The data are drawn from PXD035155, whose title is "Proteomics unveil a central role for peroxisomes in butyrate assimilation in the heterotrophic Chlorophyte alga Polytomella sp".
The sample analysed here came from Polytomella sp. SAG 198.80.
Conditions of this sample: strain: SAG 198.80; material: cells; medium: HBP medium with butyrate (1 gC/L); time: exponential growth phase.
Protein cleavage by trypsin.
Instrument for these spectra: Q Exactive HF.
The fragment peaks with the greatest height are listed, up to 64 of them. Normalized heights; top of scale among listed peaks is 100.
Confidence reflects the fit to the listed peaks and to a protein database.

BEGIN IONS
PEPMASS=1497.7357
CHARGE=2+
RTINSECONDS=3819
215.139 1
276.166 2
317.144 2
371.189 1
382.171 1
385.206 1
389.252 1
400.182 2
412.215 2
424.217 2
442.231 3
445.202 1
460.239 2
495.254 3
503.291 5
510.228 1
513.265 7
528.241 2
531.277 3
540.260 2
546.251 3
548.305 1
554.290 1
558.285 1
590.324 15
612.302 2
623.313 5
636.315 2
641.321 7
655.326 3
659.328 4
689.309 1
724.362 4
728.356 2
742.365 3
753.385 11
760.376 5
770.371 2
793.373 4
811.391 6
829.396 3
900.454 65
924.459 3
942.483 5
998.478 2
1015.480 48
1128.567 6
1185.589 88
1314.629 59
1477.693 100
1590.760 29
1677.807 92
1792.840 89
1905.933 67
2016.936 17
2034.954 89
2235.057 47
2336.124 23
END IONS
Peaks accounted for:
ion	m/z
b2	215.139
y2	276.166
QTS internal	317.144
b4-H2O	371.189
y3	389.252
b5-H2O	442.231
b5	460.239
y4	503.291
b6-H2O	513.265
b6	531.277
y5	590.324
b7-H2O	641.321
b7	659.328
b8-H2O	742.365
y6	753.385
b8	760.376
b9-H2O	829.396
y7	900.454
b10-H2O	942.483
y8	1015.480
y9	1128.567
y10	1185.589
y11	1314.629
y12	1477.693
y13	1590.760
y14	1677.807
y15	1792.840
y16	1905.933
y17-H2O	2016.936
y17	2034.954
y19	2235.057
y20	2336.124
Proposed peptide: TLSSAAQTSIELDSLYEGIDFYSNITR (high)
Mods: none
Chemical formula: C131H204N32O48
Calculated monoisotopic mass: 2993.4506 Da
Mass error: +2.1 ppm
Backbone bonds with an ion: 21 of 26
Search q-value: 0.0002
Observed mass: 2993.457 Da
Stretches of unproven order: T1-L2, S3-A5, S9-I10, T26-R27